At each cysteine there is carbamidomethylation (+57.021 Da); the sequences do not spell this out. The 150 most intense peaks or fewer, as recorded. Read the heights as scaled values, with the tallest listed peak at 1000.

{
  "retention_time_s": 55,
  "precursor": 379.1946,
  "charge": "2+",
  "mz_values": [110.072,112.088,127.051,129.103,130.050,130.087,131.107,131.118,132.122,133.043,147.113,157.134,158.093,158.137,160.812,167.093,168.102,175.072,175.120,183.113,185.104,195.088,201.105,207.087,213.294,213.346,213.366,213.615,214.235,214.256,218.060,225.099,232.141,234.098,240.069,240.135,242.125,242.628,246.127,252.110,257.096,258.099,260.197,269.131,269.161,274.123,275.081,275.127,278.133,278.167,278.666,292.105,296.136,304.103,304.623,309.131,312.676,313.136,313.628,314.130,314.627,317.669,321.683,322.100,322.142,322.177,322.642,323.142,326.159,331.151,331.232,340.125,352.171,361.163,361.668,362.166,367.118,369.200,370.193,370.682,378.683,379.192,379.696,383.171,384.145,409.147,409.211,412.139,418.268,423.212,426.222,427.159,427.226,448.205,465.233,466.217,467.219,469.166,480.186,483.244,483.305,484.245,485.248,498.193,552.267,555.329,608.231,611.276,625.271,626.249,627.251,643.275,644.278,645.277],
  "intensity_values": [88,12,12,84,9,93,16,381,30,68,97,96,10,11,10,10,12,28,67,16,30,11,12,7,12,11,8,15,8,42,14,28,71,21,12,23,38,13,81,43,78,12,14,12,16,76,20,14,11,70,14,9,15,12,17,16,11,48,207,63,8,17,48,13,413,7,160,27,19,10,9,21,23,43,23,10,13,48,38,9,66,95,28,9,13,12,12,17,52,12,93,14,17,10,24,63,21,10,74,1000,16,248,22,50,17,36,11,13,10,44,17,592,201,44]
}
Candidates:
#1 HSDSALK (65%)
#2 other (35%)
Observed mass: 756.375 Da
Annotated peaks: immonium H = 110.072 | y_1-H2O = 129.103 | y_1-NH3 = 130.087 | y_1 = 147.113 | b_2-H2O = 207.087 | b_2 = 225.099 | y_2 = 260.197 | y_3 = 331.232 | b_3 = 340.125 | prec-H2O^2+ = 370.193 | prec-NH3^2+ = 370.682 | b_4-H2O = 409.147 | y_4 = 418.268 | b_4 = 427.159 | b_5-H2O = 480.186 | b_5 = 498.193 | b_6 = 611.276

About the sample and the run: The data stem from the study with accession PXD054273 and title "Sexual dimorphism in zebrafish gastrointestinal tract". The sample was taken from Danio rerio. The sample: material: gastrointestinal tract. Protease: trypsin. For these measurements the instrument was Q Exactive HF and fragmentation was done by HCD.